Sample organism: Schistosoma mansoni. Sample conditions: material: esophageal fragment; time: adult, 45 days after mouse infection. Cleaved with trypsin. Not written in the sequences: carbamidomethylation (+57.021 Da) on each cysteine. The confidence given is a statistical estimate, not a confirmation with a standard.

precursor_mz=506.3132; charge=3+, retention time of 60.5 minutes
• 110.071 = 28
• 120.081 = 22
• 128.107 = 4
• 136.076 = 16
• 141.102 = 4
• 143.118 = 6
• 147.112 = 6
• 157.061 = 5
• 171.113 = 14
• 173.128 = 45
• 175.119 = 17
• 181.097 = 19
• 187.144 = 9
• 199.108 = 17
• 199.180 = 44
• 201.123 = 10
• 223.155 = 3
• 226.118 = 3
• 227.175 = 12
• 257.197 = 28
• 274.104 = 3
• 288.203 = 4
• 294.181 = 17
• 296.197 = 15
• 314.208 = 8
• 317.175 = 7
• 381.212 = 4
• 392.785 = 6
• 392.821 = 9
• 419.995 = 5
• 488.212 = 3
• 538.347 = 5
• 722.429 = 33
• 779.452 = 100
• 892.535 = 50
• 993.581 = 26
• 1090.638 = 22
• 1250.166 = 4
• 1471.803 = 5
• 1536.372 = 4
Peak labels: y_1 at 175.119, y_2 at 288.203, y_4 at 538.347, y_6 at 722.429, y_7 at 779.452, y_9 at 993.581, y_10 at 1090.638, b_2 at 227.175, b_3 at 314.208, b_3-H2O at 296.197, a_2 at 199.180, internal IG-CO at 143.118, internal IG at 171.113, internal LS-CO at 173.128, internal PT-H2O at 181.097, internal PT at 199.108, internal LS at 201.123, H immonium at 110.071
ID: LLSLPTIGPSHLLR (confidence 99%)
Calculated monoisotopic mass: 1515.9137 Da
Error: +2.7 ppm
Protein: Mitochondrial proton/calcium exchanger protein (A0A5K4F3M2)
Organism: Schistosoma mansoni
Neutral mass: 1515.918 Da